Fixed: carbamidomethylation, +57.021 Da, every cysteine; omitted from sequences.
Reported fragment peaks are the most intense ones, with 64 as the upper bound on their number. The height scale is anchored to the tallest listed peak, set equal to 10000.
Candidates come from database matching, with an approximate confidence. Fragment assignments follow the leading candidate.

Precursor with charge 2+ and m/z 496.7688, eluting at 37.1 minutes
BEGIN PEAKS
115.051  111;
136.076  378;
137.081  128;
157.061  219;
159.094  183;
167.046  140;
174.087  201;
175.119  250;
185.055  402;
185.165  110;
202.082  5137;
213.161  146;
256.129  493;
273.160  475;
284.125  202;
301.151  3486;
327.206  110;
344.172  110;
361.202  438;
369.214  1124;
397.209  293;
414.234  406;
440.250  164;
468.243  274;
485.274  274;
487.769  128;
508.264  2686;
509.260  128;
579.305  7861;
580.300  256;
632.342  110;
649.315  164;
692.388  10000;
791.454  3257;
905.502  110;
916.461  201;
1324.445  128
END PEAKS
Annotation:
| m/z | ion |
|---|---|
| 159.094 | imm(W) |
| 174.087 | a2 |
| 175.119 | y1 |
| 185.055 | b2-17 |
| 185.165 | internal VL-28 |
| 202.082 | b2 |
| 213.161 | internal VL |
| 273.160 | a3 |
| 284.125 | b3-17 |
| 301.151 | b3 |
| 344.172 | y2-17 |
| 361.202 | y2 |
| 397.209 | b4-17 |
| 414.234 | b4 |
| 468.243 | b5-17 |
| 485.274 | b5 |
| 487.769 | p-18^2 |
| 508.264 | y3 |
| 579.305 | y4 |
| 632.342 | b6 |
| 692.388 | y5 |
| 791.454 | y6 |
| 905.502 | y7 |
Sequences that fit: {"SNVLAFWR": "confident"}
Modifications: none | Share of listed intensity explained: 91% | Bond coverage: 7 of 7 | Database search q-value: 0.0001 | Observed mass: 991.523 Da | Residues whose order the peaks leave open: none

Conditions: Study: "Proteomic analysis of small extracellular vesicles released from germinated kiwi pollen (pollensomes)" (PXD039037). The biological material was derived from Actinidia chinensis. Conditions of this sample: material: extracellular vesicles from pollen; treatment: germinated pollen; medium: germination medium (10% sucrose, boric acid, calcium nitrate). Digestion enzyme: trypsin. Instrument = TripleTOF 6600.